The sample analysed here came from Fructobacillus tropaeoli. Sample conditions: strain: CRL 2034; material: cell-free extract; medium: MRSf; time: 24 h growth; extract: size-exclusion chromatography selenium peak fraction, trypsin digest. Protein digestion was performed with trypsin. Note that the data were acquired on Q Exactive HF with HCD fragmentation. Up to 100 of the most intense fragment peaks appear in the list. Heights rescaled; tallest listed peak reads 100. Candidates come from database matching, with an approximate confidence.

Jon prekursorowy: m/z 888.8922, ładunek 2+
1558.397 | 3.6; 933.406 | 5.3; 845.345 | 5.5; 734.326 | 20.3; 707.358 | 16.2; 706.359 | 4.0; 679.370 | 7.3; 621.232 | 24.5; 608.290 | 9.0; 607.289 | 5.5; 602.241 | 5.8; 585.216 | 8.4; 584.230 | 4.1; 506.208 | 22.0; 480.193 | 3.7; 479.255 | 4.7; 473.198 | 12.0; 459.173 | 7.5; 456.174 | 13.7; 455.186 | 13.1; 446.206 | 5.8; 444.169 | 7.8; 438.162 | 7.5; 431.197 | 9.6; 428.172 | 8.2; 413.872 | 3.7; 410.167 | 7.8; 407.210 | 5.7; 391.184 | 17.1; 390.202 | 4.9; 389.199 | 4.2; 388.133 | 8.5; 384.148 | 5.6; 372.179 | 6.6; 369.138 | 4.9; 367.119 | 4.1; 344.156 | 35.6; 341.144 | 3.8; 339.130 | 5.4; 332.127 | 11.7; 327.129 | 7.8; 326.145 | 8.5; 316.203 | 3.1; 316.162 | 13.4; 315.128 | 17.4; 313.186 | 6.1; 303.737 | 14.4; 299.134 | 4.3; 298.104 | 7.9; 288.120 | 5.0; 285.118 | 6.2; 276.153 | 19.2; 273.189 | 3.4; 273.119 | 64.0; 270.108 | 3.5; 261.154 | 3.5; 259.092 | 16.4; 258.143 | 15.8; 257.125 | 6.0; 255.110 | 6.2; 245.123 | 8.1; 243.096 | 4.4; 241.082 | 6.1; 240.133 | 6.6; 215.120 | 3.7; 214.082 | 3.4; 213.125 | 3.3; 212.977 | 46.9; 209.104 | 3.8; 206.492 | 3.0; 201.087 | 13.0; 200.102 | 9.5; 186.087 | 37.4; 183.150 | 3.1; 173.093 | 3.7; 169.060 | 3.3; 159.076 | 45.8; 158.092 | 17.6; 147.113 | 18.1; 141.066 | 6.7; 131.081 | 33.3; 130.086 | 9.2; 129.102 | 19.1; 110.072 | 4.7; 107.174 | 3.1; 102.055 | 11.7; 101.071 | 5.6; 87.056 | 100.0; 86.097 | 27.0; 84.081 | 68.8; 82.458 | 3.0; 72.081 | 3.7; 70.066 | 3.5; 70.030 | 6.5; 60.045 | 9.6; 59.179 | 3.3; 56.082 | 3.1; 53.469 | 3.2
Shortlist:
  SANAEEEIAQLDDDEK, 0.99
Modifications: none
Precursor mass error: +0.1 ppm
Share of listed intensity explained: 73%
Bond coverage: 12 of 15
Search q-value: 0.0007
Protein match: Ribosome-binding ATPase YchF (ychF, A0A3F3H1Q0)
Observed mass: 1775.770 Da
Peak labels:
- 60.045: a1
- 84.081: Imm-K-NH3
- 86.097: Imm-L/I
- 87.056: Imm-N
- 101.071: Imm-Q
- 102.055: Imm-E
- 129.102: y1-H2O
- 130.086: y1-NH3
- 131.081: a2
- 141.066: b2-H2O
- 147.113: y1
- 158.092: internal AN-CO
- 159.076: b2
- 173.093: internal AE-CO
- 186.087: internal AN
- 200.102: internal AQ
- 201.087: internal AE
- 241.082: internal EE-H2O
- 245.123: a3
- 255.110: b3-H2O
- 257.125: internal ANA
- 258.143: y2-H2O
- 259.092: internal EE
- 273.119: b3
- 276.153: y2
- 313.186: internal IAQ
- 315.128: internal NAE
- 316.162: a4
- 326.145: b4-H2O
- 327.129: b4-NH3
- 344.156: b4
- 372.179: internal EEI
- 388.133: internal EEE
- 391.184: y3
- 444.169: internal NAEE
- 455.186: b5-H2O
- 456.174: b5-NH3
- 459.173: internal AEEE
- 473.198: b5
- 506.208: y4
- 584.230: b6-H2O
- 585.216: b6-NH3
- 602.241: b6
- 621.232: y5
- 734.326: y6
- 845.345: y7-NH3
- 933.406: y8